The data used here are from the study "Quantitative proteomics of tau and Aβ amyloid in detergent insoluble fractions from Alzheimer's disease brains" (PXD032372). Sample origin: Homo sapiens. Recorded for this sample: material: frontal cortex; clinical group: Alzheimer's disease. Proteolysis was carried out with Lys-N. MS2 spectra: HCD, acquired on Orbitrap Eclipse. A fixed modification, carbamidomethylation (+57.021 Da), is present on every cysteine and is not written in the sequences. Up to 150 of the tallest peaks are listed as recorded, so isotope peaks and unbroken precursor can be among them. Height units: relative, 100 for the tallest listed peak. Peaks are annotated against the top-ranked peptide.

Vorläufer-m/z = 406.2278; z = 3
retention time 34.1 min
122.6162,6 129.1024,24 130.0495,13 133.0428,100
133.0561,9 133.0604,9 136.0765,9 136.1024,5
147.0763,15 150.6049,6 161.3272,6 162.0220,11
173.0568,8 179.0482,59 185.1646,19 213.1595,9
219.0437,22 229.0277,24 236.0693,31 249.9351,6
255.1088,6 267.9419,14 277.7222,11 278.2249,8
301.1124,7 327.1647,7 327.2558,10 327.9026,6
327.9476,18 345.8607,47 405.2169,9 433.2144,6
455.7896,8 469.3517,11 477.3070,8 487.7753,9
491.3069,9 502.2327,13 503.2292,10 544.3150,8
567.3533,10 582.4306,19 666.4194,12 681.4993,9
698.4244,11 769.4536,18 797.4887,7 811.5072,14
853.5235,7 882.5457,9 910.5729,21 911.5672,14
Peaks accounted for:
m/z 129.1024: b2²⁺
m/z 133.0428: immonium C(cam)
m/z 236.0693: y2
m/z 455.7896: b9²⁺
m/z 469.3517: b4
m/z 491.3069: b10²⁺
m/z 582.4306: b5
m/z 681.4993: b6
m/z 910.5729: b9
Peptide candidates:
  KKLVIVGDGACG (prob. 99%)
Mods: only the fixed ones
Precursor error: -2.4 ppm
Bond coverage: 6 of 11
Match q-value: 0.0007